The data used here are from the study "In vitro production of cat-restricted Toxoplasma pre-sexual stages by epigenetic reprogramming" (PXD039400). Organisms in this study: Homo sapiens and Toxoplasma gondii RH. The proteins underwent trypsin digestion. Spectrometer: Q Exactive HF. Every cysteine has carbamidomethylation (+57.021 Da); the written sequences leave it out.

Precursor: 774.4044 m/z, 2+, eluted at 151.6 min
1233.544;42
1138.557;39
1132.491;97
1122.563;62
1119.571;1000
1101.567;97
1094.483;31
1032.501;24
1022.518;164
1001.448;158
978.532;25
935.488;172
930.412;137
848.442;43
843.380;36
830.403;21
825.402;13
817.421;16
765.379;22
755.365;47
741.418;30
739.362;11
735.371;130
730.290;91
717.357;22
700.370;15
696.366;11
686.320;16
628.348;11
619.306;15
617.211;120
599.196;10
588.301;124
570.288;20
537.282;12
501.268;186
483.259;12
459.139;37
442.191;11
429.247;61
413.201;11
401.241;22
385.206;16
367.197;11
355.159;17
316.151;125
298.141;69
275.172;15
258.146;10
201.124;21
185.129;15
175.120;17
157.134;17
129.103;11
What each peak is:
129.103,y1-H2O
201.124,b2
258.146,y2-NH3
275.172,y2
298.141,b3-H2O
316.151,b3
355.159,int PEQ
385.206,int LPSS
413.201,int SDLP
442.191,int SPEQ
483.259,y4-H2O
501.268,y4
570.288,y5-H2O
588.301,y5
619.306,int PSSLFS
717.357,y6-H2O
735.371,y6
935.488,y8
1022.518,y9
1101.567,y10-H2O
1119.571,y10
First choice: LSDLPSSLFSPEQK
Conf.: 0.99
PTMs: none
Theoretical neutral mass: 1546.7879 Da
Error: +4.1 ppm
Matched intensity: 63%
Bonds covered: 9 of 13
Protein: CRAL/TRIO domain-containing protein (BN1205_046030, B9QFN3)
Location: 90-103
Measured neutral mass: 1546.794 Da
Order taken from the database: L1-S2, S7-L8, P11-E12, Q13-K14